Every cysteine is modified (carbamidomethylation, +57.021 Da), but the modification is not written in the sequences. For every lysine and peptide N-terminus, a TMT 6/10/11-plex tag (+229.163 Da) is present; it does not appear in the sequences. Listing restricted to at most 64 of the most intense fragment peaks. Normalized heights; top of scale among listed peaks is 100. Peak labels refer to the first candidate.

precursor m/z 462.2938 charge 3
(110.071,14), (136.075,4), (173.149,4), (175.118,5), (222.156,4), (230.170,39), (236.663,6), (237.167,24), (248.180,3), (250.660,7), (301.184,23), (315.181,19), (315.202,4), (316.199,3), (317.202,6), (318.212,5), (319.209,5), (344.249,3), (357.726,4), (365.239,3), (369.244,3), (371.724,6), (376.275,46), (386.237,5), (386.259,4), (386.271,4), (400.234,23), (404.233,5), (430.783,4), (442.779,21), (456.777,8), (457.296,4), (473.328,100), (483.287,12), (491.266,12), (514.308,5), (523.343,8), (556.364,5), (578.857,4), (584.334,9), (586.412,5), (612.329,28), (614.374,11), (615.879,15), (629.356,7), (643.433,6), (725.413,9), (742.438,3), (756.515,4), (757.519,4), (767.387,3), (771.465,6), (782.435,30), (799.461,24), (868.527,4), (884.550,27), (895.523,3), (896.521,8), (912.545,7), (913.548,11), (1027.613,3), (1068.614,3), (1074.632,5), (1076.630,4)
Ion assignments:
376.275: y(1)
473.328: y(2)
237.167: y(2)^2
586.412: y(3)
643.433: y(4)
756.515: y(5)
386.271: b(1)
250.660: b(2)^2
629.356: b(3)
315.181: b(3)^2
742.438: b(4)
371.724: b(4)^2
799.461: b(5)
400.234: b(5)^2
912.545: b(6)
456.777: b(6)^2
868.527: y(6)-NH3
483.287: b(2)-NH3
612.329: b(3)-NH3
725.413: b(4)-NH3
782.435: b(5)-NH3
895.523: b(6)-NH3
771.465: a(5)
884.550: a(6)
230.170: cleaved tag
Sequence: RNELGLPK
Confidence: 0.90
Alternative assignments: QDLRVAPK - 0.05
Calculated monoisotopic mass: 1383.8604 Da; Backbone bonds with an ion: 7 of 7

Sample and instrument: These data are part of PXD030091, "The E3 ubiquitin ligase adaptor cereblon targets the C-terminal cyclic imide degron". Species listed for the study: Homo sapiens and Bos taurus. The sample: strain: MM.1S; material: cells. Proteins were cut into peptides with trypsin. Acquisition details: instrument Orbitrap Fusion Lumos, fragmentation HCD.